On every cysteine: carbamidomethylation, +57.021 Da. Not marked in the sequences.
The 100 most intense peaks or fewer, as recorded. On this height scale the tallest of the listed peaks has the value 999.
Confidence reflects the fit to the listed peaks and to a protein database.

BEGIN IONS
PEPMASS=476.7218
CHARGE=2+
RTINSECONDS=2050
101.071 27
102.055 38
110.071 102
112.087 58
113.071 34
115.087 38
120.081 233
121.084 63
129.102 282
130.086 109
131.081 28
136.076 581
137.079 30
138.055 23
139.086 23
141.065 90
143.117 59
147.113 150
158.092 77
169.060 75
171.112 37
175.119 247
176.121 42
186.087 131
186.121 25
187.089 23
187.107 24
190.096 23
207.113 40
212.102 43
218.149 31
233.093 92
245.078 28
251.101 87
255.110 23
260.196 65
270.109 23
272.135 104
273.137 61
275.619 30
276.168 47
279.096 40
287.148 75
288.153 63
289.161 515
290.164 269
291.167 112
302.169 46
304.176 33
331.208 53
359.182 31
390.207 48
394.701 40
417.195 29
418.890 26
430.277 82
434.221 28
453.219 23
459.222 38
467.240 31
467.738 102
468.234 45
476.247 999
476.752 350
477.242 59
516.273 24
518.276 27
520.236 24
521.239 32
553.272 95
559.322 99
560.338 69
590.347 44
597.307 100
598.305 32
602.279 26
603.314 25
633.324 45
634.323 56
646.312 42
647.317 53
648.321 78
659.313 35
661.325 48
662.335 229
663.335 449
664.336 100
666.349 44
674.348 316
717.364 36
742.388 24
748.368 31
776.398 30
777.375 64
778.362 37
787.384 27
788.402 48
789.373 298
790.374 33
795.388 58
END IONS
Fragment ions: y1 = 175.119, y2 = 331.208, y3 = 430.277, y4 = 559.322, y5 = 674.348, y6 = 789.373, b2 = 279.096, y1-NH3 = 158.092, a2 = 251.101, E immonium = 102.055, R-NH3 immonium = 112.087, Y immonium = 136.076, Y immonium iso1 = 137.079, y1 iso1 = 176.121, y6 iso1 = 790.374
Leading candidate: YDDEVK[Formyl]R
Confidence: 0.90
Modifications: formylation on K6; Formula: C40H61N11O16; Bond coverage: 6 of 6; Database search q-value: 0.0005

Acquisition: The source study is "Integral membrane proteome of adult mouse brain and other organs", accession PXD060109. Origin (species): Mus musculus. Protein digestion was performed with trypsin.